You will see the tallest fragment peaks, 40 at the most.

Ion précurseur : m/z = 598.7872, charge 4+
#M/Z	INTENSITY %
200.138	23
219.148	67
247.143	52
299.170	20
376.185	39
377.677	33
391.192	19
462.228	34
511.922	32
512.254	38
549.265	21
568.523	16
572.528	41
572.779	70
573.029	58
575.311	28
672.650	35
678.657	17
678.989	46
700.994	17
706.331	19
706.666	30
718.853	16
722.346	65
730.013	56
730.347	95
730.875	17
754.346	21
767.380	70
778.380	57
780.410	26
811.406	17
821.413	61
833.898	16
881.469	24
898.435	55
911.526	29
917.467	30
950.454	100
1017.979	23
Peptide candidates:
- (cam)-VAMSHFEPNEYIHYDLLEK | 0.15
- VAMSH(cam)FEPNEYIHYDLLEK | 0.10
- anything else | 0.75
Localization is not certain.
Fragment assignments (first sequence):
y6+: 780.410
y7+: 917.467
y11++: 718.853
y12++: 767.380
y12+++: 511.922
y16+++: 678.657
b17+++: 706.331
a2+: 200.138
int PNEYIH: 754.346
y12+++ isotope: 512.254
b17+++ isotope: 706.666

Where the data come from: Origin (species): Homo sapiens. The proteins had been digested by trypsin. The fragmentation method was HCD, and the measurements were made on Orbitrap Fusion Lumos.